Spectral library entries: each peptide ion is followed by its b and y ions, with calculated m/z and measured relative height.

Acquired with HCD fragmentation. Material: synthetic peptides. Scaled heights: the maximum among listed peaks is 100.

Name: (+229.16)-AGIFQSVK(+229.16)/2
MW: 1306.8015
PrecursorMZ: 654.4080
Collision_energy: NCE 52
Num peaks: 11
301.207 49 b1
358.229 100 b2
376.276 27 y1
471.313 34 b3
475.344 6 y2
562.376 7 y3
618.381 12 b4
690.435 1 y4
746.440 6 b5
833.472 1 b6
837.503 1 y5

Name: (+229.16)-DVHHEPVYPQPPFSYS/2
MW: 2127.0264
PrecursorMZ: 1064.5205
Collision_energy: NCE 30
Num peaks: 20
345.197 6 b1
444.266 2 b2
581.324 9 b3
600.266 5 y5
603.809 12 b8^2+
697.319 100 y6
716.365 18 b10^2+
718.383 13 b4
764.891 3 b11^2+
847.426 46 b5
886.952 7 b13^2+
922.430 12 y8
930.468 4 b14^2+
944.479 2 b6
1011.999 6 b15^2+
1043.547 13 b7
1085.494 5 y9
1206.610 26 b8
1281.615 3 y11
1431.722 33 b10

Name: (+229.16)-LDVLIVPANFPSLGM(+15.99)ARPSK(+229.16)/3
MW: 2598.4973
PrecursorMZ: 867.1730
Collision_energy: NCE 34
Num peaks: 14
343.254 23 b1
458.281 69 b2
557.350 38 b3
560.361 15 y3
644.866 15 y10^2+
670.434 54 b4
783.518 69 b5
859.466 100 y14^2+
882.586 92 b6
909.001 31 y15^2+
965.543 15 y16^2+
1022.085 8 y17^2+
1071.619 8 y18^2+
1288.724 8 y10

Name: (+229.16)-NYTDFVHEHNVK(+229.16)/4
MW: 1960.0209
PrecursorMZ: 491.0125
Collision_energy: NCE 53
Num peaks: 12
344.213 100 b1
363.727 2 y4^2+
376.276 61 y1
475.344 14 y2
507.276 18 b2
589.387 12 y3
608.324 5 b3
723.351 27 b4
726.446 3 y4
855.489 1 y5
870.419 5 b5
969.488 1 b6

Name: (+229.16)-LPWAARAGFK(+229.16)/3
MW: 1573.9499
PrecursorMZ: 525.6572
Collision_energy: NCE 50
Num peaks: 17
343.254 100 b1
376.276 33 y1
404.256 1 y5^2+
439.774 1 y6^2+
440.307 13 b2
462.784 1 b6^2+
475.293 2 y7^2+
523.344 11 y2
580.366 24 y3
616.859 7 y9^2+
626.386 21 b3
651.403 23 y4
697.423 12 b4
768.461 3 b5
949.578 2 y7
1135.657 1 y8
1232.710 1 y9

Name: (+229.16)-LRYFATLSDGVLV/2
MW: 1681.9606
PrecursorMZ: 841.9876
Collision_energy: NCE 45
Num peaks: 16
118.086 4 y1
231.170 32 y2
343.254 31 b1
491.290 44 b6^2+
499.355 16 b2
547.832 24 b7^2+
591.348 10 b8^2+
648.861 100 b9^2+
677.372 30 b10^2+
809.487 9 b4
880.524 9 b5
981.572 19 b6
1094.656 5 b7
1181.688 4 b8
1296.715 53 b9
1353.736 17 b10

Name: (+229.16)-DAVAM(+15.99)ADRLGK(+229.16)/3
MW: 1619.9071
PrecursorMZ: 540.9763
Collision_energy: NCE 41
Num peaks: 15
345.197 49 b1
351.745 93 y4^2+
376.276 20 y1
409.258 9 y5^2+
416.234 52 b2
433.297 100 y2
444.777 28 y6^2+
515.303 79 b3
546.381 72 y3
586.340 79 b4
638.866 2 y10^2+
733.375 15 b5
888.546 4 y6
919.439 3 b7
1245.646 18 b10

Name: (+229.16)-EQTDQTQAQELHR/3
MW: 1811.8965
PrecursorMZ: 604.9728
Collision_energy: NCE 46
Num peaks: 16
156.593 2 y2^2+
175.119 56 y1
312.178 20 y2
359.213 49 b1
425.262 25 y3
487.271 59 b2
554.305 19 y4
588.319 27 b3
682.363 18 y5
703.346 100 b4
753.400 31 y6
831.405 21 b5
881.459 10 y7
932.452 4 b6
982.506 5 y8
1060.511 1 b7